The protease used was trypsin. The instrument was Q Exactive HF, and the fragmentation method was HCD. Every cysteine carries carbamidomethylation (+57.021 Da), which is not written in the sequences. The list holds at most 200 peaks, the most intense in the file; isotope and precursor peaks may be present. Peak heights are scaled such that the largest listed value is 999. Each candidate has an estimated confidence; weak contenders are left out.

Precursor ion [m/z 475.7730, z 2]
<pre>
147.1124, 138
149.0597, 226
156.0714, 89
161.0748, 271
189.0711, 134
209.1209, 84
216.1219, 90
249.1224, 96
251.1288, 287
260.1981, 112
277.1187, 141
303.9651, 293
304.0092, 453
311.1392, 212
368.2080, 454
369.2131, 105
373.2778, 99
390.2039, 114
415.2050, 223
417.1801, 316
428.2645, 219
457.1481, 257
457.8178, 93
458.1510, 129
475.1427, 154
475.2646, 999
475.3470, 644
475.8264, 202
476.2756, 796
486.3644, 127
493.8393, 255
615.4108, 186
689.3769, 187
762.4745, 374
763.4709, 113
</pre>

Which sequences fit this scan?
#1 GMFEILLK	0.99

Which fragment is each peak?
y1+ at 147.11; a2+ at 161.07; b2+ at 189.07; y2+ at 260.20; y3+ at 373.28; internal-FEI at 390.20; y4+ at 486.36; y5+ at 615.41; y6+ at 762.47; y6+ M+1 at 763.47

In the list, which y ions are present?
y1, y2, y3, y4, y5 and y6.

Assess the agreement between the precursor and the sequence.
Error in ppm: +0.8 (calculated m/z 475.7726).

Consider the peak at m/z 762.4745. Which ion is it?
That peak, m/z 762.4745, is y6+: the last 6 residues (FEILLK), charge 1+.

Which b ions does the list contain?
b2.